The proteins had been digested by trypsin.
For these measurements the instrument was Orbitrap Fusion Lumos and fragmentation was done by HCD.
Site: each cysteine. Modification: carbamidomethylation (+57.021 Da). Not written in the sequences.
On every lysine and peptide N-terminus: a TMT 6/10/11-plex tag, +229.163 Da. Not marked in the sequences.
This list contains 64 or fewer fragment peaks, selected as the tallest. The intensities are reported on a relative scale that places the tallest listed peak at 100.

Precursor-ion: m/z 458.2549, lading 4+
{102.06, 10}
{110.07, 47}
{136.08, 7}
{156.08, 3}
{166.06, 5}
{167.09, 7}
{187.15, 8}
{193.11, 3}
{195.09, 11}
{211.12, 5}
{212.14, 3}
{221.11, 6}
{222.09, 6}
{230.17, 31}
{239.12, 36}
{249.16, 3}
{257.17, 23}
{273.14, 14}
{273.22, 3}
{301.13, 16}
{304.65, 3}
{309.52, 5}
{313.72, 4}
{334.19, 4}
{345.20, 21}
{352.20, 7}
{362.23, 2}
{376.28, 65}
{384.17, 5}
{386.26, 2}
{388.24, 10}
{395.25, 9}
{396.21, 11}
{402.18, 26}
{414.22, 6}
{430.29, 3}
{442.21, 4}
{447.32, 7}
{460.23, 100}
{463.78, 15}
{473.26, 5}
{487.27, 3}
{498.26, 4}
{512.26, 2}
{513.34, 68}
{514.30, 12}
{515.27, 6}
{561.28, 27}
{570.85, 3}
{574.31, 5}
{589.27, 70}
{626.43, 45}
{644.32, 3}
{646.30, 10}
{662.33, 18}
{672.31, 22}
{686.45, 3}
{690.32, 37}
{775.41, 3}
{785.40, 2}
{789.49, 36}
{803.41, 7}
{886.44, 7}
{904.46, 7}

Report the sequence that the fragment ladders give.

Precursor m/z 458.2549 at 4+ works out to 1828.990 Da neutral mass.

With water plus a proton (19.018) as the starting point, the y ladder from the C-terminus reads:
y1 376.28: +357.26 = K(+229.16)
y2 513.34: +137.06 = H
y3 626.43: +113.09 = L/I
y4 789.49: +163.06 = Y
From the final y ion to the whole peptide (MH+): 1040.51 = unidentified residues

From a start of one proton (1.007), the b ions read from the N-terminal end:
b1 345.20: +344.19 = D with the terminal +229.16
b2 460.23: +115.03 = D
b3 589.27: +129.04 = E
b4 690.32: +101.05 = T
b5 803.41: +113.09 = L/I
b6 904.46: +101.05 = T

Across the two ladders, b 904.46 to the complement of y 789.49: 137.06 = H

DDETLTHYLHK is the matched peptide, and its calculated mass is 1828.973 Da. Caveat: nothing in these steps tells L from I.

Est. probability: 99%
Ion assignments: 460.23 (b2); 589.27 (b3); 513.34 (y2); 376.28 (y1); 110.07 (imm H); 626.43 (y3); 690.32 (b4); 239.12 (internal-TH); 789.49 (y4); 230.17 (intact tag); 561.28 (a3); 402.18 (internal-THY); 257.17 (y2++); 672.31 (b4-H2O); 345.20 (b1); 662.33 (a4); 301.13 (internal-HY); 463.78 (y5++); 273.14 (internal-HY-CO); 514.30 (y6++); 102.06 (imm E); 395.25 (y4++); 136.08 (imm Y); 904.46 (b6); 352.20 (internal-LTH); 886.44 (b6-H2O); 803.41 (b5); 414.22 (internal-HYL); 515.27 (internal-LTHY); 221.11 (internal-TH-H2O); 211.12 (internal-TH-CO); 309.52 (y5+++); 384.17 (internal-THY-H2O); 334.19 (internal-LTH-H2O); 442.21 (b2-H2O); 313.72 (y3++); 570.85 (y7++); 775.41 (a5); 512.26 (b7-H2O++); 785.40 (b5-H2O)